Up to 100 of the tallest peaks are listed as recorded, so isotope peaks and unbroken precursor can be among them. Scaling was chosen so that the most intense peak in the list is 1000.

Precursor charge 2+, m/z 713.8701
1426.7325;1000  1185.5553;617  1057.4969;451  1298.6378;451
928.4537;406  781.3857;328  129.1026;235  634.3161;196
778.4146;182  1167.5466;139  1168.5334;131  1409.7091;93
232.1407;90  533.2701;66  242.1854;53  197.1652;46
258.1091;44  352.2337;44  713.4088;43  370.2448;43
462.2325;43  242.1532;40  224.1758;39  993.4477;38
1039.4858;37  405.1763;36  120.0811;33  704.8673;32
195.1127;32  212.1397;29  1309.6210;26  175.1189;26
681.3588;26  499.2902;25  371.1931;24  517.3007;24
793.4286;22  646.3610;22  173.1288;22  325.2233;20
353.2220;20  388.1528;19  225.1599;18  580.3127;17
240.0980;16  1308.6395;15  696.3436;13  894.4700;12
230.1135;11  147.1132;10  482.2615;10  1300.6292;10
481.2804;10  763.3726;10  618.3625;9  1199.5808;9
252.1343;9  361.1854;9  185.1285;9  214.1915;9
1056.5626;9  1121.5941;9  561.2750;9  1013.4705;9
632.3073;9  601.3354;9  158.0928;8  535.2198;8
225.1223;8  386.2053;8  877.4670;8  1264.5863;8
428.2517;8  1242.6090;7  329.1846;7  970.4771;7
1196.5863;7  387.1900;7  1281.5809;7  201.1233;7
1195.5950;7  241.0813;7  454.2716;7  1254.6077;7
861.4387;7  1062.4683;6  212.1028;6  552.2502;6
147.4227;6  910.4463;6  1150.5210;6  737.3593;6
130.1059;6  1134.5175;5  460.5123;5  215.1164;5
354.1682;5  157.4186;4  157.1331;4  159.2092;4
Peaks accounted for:
175.12 → y(1)
232.14 → y(2)
361.19 → y(3)
462.23 → y(4)
533.27 → y(5)
634.32 → y(6)
781.39 → y(7)
928.45 → y(8)
1057.50 → y(9)
1185.56 → y(10)
1298.64 → y(11)
242.19 → b(2)
370.24 → b(3)
499.29 → b(4)
646.36 → b(5)
793.43 → b(6)
894.47 → b(7)
1195.60 → b(10)
158.09 → y(1)-NH3
215.12 → y(2)-NH3
763.37 → y(7)-H2O
910.45 → y(8)-H2O
1039.49 → y(9)-H2O
1167.55 → y(10)-H2O
1168.53 → y(10)-NH3
224.18 → b(2)-H2O
225.16 → b(2)-NH3
352.23 → b(3)-H2O
353.22 → b(3)-NH3
481.28 → b(4)-H2O
482.26 → b(4)-NH3
214.19 → a(2)
618.36 → a(5)
704.87 → precursor-H2O++
1426.73 → precursor
230.11 → internal-QE-CO
240.10 → internal-QE-H2O
258.11 → internal-QE
371.19 → internal-LQE
405.18 → internal-QEF
552.25 → internal-QEFF
120.08 → imm. F
Proposed sequence: KLQEFFTATEGR
Confidence: very high
Molecular formula: C64H99N17O20 | Theoretical neutral mass: 1425.7252 Da | Intensity explained: 79% | Bond coverage: 11 of 11 | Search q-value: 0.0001 | Source protein: 5'-deoxynucleotidase HDDC2 (LOC113501642, A0A7E5WDV7) | Protein's organism: Trichoplusia ni

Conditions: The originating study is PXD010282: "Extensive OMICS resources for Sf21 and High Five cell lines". Species listed for the study: Spodoptera frugiperda and Trichoplusia ni. Recorded for this sample: strain: High Five; material: cells; extract: tryptic peptides, high pH reversed-phase prefractionated; method: MaxQuant Andromeda peak list, HCD FTMS. The protease here was trypsin. Fragment peaks have been charge-reduced to 1+ wherever their charge could be determined.